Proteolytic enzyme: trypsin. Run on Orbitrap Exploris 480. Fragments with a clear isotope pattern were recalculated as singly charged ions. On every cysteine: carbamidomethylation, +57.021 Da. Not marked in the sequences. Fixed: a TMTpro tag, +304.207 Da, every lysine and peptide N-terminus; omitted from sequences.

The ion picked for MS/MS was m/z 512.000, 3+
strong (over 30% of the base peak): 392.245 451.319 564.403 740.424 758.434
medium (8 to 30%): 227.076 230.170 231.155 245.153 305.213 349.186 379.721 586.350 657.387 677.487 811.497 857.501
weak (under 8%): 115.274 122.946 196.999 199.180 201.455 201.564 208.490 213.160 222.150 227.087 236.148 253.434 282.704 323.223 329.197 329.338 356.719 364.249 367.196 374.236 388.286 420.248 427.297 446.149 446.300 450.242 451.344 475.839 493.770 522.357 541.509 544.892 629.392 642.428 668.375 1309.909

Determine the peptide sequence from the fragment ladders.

Precursor record: m/z 512.000 | charge 3+ | neutral mass 1532.978 Da.

Start at 19.018 (water plus a proton) and follow the y series from the C-terminus:
y1 451.319: +432.301 = K(+304.21)
y2 564.403: +113.084 = L/I
y3 677.487: +113.084 = L/I
Subtracting the last y ion from MH+: 856.50 = an open gap

The b series goes from the N-terminus, and its starting value is a proton (1.007):
b1 392.245: +391.238 = S with the terminal +304.21
b3 586.350: +194.105 = maybe P + P
b4 657.387: +71.037 = A
b5 758.434: +101.047 = T
b6 857.501: +99.067 = V
From the last b ion up to MH+ less water: 658.47 = an open gap

That gives S[gap 194.105]ATVLLK; these steps do not settle the rest. Each L may be isoleucine.

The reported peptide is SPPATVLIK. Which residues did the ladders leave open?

PP accounts for the 194.105 gap (calc. 194.106).
Its calculated mass is 1532.979 Da, and the precursor gives 1532.978.

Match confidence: 99%
What each peak is: 213.160 is int. VL, 282.704 is y2++, 305.213 is tag ion, 364.249 is a1, 367.196 is int. PPAT, 392.245 is b1, 451.319 is y1, 564.403 is y2, 586.350 is b3, 629.392 is a4, 657.387 is b4, 677.487 is y3, 740.424 is b5-H2O, 758.434 is b5, 857.501 is b6